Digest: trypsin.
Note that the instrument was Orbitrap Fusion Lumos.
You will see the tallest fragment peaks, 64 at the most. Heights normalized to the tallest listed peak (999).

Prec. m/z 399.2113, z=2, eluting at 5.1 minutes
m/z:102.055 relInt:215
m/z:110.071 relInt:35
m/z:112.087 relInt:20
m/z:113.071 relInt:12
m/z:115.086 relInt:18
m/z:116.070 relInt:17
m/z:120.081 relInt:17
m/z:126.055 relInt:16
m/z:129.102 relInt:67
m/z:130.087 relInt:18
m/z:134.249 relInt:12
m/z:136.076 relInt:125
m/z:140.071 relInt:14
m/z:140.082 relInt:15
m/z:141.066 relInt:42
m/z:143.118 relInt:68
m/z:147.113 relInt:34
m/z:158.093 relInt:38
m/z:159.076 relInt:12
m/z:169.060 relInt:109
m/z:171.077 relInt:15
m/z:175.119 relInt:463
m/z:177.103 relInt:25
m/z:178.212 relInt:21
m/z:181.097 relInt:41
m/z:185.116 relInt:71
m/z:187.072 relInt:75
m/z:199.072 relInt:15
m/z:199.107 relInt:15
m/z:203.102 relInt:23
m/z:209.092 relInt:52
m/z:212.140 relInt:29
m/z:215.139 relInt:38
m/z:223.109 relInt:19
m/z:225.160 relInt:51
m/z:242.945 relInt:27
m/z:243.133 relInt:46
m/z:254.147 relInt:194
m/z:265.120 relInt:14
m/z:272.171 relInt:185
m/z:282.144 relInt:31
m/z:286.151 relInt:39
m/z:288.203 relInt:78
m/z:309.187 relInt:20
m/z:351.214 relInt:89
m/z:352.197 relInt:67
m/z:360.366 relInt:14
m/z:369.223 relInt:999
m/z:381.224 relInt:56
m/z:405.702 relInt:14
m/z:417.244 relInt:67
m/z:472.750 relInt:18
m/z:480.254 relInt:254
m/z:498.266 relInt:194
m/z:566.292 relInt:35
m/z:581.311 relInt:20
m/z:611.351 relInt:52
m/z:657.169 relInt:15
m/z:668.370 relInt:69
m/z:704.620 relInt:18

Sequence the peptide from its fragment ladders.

Since the precursor at m/z 399.2113 has charge 2+, its neutral mass is 796.408 Da.

The y-ion series, read from the C-terminus, with a start of 19.018 (water plus a proton):
y1 175.119: +156.101 = R
y2 272.171: +97.052 = P
y3 369.223: +97.052 = P
y4 498.266: +129.043 = E
y5 611.351: +113.085 = L/I
y6 668.370: +57.019 = G
Whole peptide (MH+) minus the last y ion: 129.05 = E

EGIEPPR, calculated mass 796.408 Da, is the peptide that was matched. The steps do not tell L from I, so the letters chosen there are not shown by the ladders.

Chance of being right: 99%
Fragment ions:
369.223 y(3)
175.119 y(1)
480.254 y(4)-H2O
102.055 a(1)
498.266 y(4)
272.171 y(2)
169.060 b(2)-H2O
351.214 y(3)-H2O
187.072 b(2)
668.370 y(6)
352.197 y(3)-NH3
611.351 y(5)
243.133 IE internal
215.139 IE-CO internal
158.093 y(1)-NH3
282.144 b(3)-H2O
112.087 imm R-NH3
159.076 a(2)